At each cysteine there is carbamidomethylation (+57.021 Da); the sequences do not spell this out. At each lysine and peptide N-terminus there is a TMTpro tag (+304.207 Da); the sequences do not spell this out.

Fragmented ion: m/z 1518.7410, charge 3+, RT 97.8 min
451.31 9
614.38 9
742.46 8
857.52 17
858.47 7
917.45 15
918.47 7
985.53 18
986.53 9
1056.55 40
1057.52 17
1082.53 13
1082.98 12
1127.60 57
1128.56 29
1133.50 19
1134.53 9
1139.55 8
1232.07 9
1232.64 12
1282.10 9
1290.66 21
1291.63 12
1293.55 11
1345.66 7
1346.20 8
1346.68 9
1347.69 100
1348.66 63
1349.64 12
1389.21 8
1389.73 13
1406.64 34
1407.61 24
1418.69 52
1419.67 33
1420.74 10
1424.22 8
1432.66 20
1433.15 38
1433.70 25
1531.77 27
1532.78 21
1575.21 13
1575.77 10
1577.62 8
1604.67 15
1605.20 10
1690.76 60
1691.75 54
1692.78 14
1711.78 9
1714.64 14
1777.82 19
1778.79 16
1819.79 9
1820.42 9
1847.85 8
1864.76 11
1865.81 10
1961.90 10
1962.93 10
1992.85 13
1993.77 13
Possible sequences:
  QYGTYSECINGLSSGAVDALTTDDSILAGYAAQDQYK 98%
Modifications: only the fixed ones
Bonds covered: 23 of 36
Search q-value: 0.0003
Protein match: Glutamate-binding protein of ABC transporter system (KY5_5909c, A0A291QHD0)
Measured neutral mass: 4553.201 Da
Order not shown by the fragments: Q1-Y5, S6-E7, N10-G11, G15-A16, D18-L20, D23-I26
What each peak is:
451.31 9 y1
614.38 9 y2
742.46 8 y3
857.52 17 y4
858.47 7 y4 iso1
917.45 15 b5
918.47 7 b5 iso1
985.53 18 y5
986.53 9 y5 iso1
1056.55 40 y6
1057.52 17 y6 iso1
1082.53 13 y17 2+
1082.98 12 ?
1127.60 57 y7
1128.56 29 y7 iso1
1133.50 19 b7
1134.53 9 b7 iso1
1139.55 8 ?
1232.07 9 y20 2+
1232.64 12 ?
1282.10 9 y21 2+
1290.66 21 y8
1291.63 12 y8 iso1
1293.55 11 b8
1345.66 7 ?
1346.20 8 ?
1346.68 9 ?
1347.69 100 y9
1348.66 63 y9 iso1
1349.64 12 ?
1389.21 8 y24 2+
1389.73 13 ?
1406.64 34 b9
1407.61 24 b9 iso1
1418.69 52 y10
1419.67 33 y10 iso1
1420.74 10 ?
1424.22 8 ?
1432.66 20 ?
1433.15 38 y25 2+
1433.70 25 ?
1531.77 27 y11
1532.78 21 y11 iso1
1575.21 13 y28 2+
1575.77 10 ?
1577.62 8 b11
1604.67 15 b28 2+
1605.20 10 ?
1690.76 60 b12
1691.75 54 b12 iso1
1692.78 14 ?
1711.78 9 y30 2+
1714.64 14 b30 2+
1777.82 19 b13
1778.79 16 b13 iso1
1819.79 9 y32 2+
1820.42 9 ?
1847.85 8 b14-NH3
1864.76 11 b14
1865.81 10 b14 iso1
1961.90 10 y15
1962.93 10 y15 iso1
1992.85 13 b16
1993.77 13 b16 iso1

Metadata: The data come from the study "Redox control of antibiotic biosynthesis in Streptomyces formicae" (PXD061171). organism=Streptomyces formicae. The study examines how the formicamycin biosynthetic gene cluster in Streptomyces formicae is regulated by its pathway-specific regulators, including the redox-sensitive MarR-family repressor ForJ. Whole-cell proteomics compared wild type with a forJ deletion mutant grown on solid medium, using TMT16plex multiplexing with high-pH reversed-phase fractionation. Proteolytic enzyme: trypsin. Spectra were recorded on Orbitrap Eclipse using CID fragmentation. The fragment scans are low resolution (about ±0.5 m/z).